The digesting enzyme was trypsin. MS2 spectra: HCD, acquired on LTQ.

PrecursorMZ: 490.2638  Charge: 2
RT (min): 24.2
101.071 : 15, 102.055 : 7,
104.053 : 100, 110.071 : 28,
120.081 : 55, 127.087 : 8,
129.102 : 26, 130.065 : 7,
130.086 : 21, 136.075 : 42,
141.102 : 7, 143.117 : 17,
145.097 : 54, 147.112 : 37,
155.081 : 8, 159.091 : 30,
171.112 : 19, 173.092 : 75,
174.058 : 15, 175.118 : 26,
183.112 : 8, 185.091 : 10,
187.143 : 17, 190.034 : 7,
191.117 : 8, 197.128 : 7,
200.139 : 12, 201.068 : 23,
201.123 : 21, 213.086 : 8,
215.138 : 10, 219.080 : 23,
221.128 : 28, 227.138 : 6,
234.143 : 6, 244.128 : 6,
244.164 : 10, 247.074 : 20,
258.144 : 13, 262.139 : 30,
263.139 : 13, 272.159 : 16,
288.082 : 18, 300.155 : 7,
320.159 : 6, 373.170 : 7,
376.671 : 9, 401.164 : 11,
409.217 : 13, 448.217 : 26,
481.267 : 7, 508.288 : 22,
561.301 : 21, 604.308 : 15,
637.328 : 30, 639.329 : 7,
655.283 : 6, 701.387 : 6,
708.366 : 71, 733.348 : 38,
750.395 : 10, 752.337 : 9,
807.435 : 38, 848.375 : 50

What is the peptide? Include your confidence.
TAVAEVFSR
Estimated probability: 0.99

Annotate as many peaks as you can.
y1 = 175.118, y3 = 409.217, y4 = 508.288, y5 = 637.328, y6 = 708.366, y7 = 807.435, b2 = 173.092, b3 = 272.159, b2-H2O = 155.081, a2 = 145.097, a3 = 244.164, internal VAE = 300.155, imm E = 102.055, imm F = 120.081

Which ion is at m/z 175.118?
The signal at m/z 175.118 is annotated y1: the last residue (R), charge 1+.

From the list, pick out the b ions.
b2 and b3.

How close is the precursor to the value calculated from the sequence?
Error in ppm: -0.4 (calculated m/z 490.2640).

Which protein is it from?
Tubulin alpha-5 chain (TUBA5, B9DHQ0), residues 382 to 390; number of other genes with the same peptide: 3.